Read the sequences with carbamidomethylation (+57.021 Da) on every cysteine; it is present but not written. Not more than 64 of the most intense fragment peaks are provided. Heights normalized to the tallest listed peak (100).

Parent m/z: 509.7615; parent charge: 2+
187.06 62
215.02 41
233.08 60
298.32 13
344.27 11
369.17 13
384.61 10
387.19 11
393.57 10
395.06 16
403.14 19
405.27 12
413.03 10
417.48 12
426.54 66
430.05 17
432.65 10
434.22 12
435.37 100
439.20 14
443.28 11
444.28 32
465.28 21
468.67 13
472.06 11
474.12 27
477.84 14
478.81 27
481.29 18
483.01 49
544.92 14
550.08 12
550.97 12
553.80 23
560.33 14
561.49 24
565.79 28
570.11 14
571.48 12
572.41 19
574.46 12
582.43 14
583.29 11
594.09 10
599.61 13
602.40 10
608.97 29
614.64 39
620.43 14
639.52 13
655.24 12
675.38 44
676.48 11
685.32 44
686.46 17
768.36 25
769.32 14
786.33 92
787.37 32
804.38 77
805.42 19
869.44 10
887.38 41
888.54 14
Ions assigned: b7+ (786.33); y7+ (804.38); a2+ (187.06); y2+ (233.08); b6+ (685.32); y6+ (675.38); b8+ (887.38); b2+ (215.02); b8++ (444.28); b7+ M+1 (787.37); b7-H2O+ (768.36); y7+ M+1 (805.42); b6+ M+1 (686.46); b8+ M+1 (888.54); y4+ (405.27); y4-H2O+ (387.19); y6+ M+1 (676.48); b8-H2O+ (869.44)
Shortlist:
1. DVENRATTL, probability 99%
Molecular formula: C41H71N13O17 | Calculated monoisotopic mass: 1017.5091 Da | Explained intensity: 42% | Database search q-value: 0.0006 | Observed mass: 1017.508 Da | Residues the ladder does not order: D1-V2, N4-R5

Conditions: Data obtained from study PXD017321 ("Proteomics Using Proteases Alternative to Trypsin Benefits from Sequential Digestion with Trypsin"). Taxon: Schizosaccharomyces pombe OY26. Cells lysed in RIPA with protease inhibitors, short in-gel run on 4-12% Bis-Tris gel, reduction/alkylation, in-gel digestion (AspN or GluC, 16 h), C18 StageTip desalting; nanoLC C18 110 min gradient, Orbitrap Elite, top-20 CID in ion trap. Proteins were cut into peptides with Asp-N. Instrument used: LTQ Orbitrap Elite. Fragmentation used: CID. Fragment m/z values are accurate only to about 0.5.